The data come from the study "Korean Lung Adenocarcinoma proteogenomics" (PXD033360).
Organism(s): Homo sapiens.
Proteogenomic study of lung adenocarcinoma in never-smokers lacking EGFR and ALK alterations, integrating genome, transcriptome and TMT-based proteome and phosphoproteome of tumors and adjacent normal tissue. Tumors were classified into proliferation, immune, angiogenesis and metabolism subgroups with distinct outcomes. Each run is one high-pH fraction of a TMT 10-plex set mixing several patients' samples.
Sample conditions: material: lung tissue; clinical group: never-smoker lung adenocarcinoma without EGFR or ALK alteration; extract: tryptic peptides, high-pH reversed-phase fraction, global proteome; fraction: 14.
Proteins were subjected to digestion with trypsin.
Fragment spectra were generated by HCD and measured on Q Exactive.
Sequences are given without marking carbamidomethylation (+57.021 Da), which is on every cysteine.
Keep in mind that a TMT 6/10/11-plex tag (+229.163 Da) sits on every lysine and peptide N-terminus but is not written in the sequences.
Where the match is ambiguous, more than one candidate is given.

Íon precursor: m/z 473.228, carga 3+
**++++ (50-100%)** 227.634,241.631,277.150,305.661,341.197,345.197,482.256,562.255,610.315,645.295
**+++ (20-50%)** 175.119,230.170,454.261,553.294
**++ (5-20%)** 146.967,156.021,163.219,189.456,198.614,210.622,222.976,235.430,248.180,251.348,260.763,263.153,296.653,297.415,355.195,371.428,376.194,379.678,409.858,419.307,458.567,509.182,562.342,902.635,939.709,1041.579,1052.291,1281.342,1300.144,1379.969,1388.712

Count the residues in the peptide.
11 residues.

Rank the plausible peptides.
{"DHAGVM[+15.9949]GESNR": "almost certain, 99%"}

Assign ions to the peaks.
y(1) +R at 175.119, y(3) +SN at 376.194, y(5) +GE at 562.255, b(1) +D at 345.197, b(2) +H at 482.256, b(2)++ at 241.631, b(3) +A at 553.294, b(3)++ at 277.150, b(4) +G at 610.315, b(4)++ at 305.661, b(5)++ +V at 355.195, y(6)-CH4SO at 645.295, b(4)-H2O++ at 296.653, a(2) at 454.261, intact tag at 230.170

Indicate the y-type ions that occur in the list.
y1, y3 and y5.

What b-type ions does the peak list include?
b1, b2, b3, b4 and b5.